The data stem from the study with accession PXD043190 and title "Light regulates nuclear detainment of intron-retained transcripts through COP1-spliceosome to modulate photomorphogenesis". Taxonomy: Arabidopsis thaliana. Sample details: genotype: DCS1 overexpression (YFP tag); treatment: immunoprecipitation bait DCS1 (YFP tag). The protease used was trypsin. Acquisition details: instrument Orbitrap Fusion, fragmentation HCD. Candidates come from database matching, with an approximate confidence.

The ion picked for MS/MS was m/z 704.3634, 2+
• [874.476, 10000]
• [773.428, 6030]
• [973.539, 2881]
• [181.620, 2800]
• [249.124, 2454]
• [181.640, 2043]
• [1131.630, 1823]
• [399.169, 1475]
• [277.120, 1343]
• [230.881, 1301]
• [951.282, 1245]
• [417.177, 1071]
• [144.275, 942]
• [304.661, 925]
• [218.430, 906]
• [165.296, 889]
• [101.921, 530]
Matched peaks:
* 249.12 = a2
* 277.12 = b2
* 417.18 = b4-H2O
* 773.43 = y8
* 874.48 = y9
* 973.54 = y10
* 1131.63 = y12
Leading candidate: EFSAVTGNTGAVVR
Conf.: 90%
Mods: none
Elemental formula: C60H98N18O21
Monoisotopic mass: 1406.7154 Da
Error: -2.2 ppm
Backbone bonds with an ion: 4 of 13
From protein: Vesicle-associated membrane protein 714 (VAMP714, Q9FMR5)
Precursor neutral mass: 1406.712 Da
Specificity: one end was not made by the enzyme